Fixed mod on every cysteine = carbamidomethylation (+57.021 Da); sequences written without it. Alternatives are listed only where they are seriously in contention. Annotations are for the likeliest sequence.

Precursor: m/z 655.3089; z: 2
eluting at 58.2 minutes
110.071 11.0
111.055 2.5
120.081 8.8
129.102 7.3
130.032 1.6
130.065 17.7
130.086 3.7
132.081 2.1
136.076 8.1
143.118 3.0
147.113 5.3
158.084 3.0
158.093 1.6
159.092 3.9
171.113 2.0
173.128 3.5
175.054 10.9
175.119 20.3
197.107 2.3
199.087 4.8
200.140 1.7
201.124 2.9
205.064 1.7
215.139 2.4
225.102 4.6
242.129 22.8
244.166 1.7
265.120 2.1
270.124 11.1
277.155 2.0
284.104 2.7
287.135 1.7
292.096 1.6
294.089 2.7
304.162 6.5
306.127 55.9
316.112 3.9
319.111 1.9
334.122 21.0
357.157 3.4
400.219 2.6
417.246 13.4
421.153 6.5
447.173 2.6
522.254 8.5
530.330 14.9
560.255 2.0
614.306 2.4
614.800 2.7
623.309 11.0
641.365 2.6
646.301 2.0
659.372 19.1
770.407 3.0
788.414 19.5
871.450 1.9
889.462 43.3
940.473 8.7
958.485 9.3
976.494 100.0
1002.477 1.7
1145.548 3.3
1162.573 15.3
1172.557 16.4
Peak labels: 976.494 = y8; 306.127 = a2; 889.462 = y7; 334.122 = b2; 175.119 = y1; 788.414 = y6; 659.372 = y5; 1162.573 = y9; 530.330 = y4; 417.246 = y3; 270.124 = b2-CH4SO; 623.309 = precursor-CH4SO++; 958.485 = y8-H2O; 421.153 = b3; 304.162 = y2; 159.092 = Imm-W; 316.112 = b2-H2O; 357.157 = b3-CH4SO; 1145.548 = y9-NH3; 770.407 = y6-H2O; 447.173 = int(STEE); 641.365 = y5-H2O; 400.219 = y3-NH3; 646.301 = precursor-H2O++; 871.450 = y7-H2O; 287.135 = y2-NH3; 158.093 = y1-NH3
Possible identities:
1) M[Oxidation]WSTEEILER	99%
Modified residues: oxidation on M1; Formula: C56H88N14O20S; Calculated monoisotopic mass: 1308.6020 Da; Share of listed intensity explained: 68%; Bond coverage: 9 of 9; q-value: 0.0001; Protein: NH(3)-dependent NAD(+) synthetase (nadE, A0A857DGP3); Species: Dehalobacter restrictus; Neutral mass: 1308.603 Da

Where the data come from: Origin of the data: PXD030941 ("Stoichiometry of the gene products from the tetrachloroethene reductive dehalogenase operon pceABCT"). The sample comes from Dehalobacter restrictus. Proteins were digested with trypsin. Acquired on Orbitrap Exploris 480 with HCD.